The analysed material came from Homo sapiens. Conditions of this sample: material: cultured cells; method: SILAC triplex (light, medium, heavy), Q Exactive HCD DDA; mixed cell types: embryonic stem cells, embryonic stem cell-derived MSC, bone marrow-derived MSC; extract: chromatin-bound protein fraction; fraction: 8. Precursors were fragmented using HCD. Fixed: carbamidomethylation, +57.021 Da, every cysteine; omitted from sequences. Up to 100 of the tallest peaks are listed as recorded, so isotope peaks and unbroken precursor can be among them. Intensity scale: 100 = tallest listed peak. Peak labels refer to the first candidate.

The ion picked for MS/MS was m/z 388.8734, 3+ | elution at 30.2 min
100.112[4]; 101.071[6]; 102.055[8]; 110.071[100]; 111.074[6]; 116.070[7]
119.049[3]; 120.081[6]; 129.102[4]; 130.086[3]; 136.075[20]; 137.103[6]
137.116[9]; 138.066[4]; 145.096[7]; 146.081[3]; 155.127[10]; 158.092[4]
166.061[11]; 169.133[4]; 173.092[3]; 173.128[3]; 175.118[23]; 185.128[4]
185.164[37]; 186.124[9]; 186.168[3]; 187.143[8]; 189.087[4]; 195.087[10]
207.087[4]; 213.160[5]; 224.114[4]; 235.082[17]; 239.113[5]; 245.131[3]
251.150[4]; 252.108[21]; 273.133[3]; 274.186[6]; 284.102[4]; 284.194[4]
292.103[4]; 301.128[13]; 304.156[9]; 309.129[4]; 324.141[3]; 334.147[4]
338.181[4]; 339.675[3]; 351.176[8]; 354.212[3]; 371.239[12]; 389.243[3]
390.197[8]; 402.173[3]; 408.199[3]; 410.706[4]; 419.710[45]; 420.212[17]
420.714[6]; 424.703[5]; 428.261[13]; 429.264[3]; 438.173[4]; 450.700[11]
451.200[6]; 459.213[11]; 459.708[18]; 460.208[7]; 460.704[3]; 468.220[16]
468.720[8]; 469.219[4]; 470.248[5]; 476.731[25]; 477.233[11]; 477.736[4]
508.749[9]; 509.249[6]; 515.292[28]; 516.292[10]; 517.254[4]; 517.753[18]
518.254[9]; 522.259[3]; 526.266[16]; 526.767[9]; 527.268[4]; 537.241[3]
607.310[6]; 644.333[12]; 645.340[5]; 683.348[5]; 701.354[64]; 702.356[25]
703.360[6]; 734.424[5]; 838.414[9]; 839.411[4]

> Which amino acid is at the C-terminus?
R, arginine.

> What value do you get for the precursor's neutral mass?
Take the m/z, subtract 1.00728, multiply what remains by 3, and you get 1163.598 Da.

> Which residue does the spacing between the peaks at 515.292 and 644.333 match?
The difference is 129.041, which corresponds to glutamate (E), residue mass 129.043.

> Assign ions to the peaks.
mz,ion
175.118,y1 +R
274.186,y2 +V
371.239,y3 +P
186.124,y3++
428.261,y4 +G
515.292,y5 +S
644.333,y6 +E
701.354,y7 +G
838.414,y8 +H
419.710,y8++
476.731,y9++ +N
526.266,y10++ +V
213.160,b2 +LV
158.092,y1-NH3
354.212,y3-NH3
683.348,y7-H2O
410.706,y8-H2O++
468.220,y9-NH3++
517.753,y10-NH3++
185.164,a2
195.087,internal-HG
224.114,internal-NH-CO
252.108,internal-NH
309.129,internal-NHG
351.176,internal-VNH
408.199,internal-VNHG
438.173,internal-NHGE
102.055,Imm-E
110.071,Imm-H
111.074,Imm-H M+1
186.168,a2 M+1
420.212,y8++ M+1
420.714,y8++ M+2
429.264,y4 M+1
468.720,y9-NH3++ M+1
469.219,y9-NH3++ M+2
477.233,y9++ M+1
477.736,y9++ M+2
516.292,y5 M+1
518.254,y10-NH3++ M+1
526.767,y10++ M+1
527.268,y10++ M+2
645.340,y6 M+1
702.356,y7 M+1
703.360,y7 M+2
839.411,y8 M+1

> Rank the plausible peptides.
- LVNHGESGPVR | high, 99%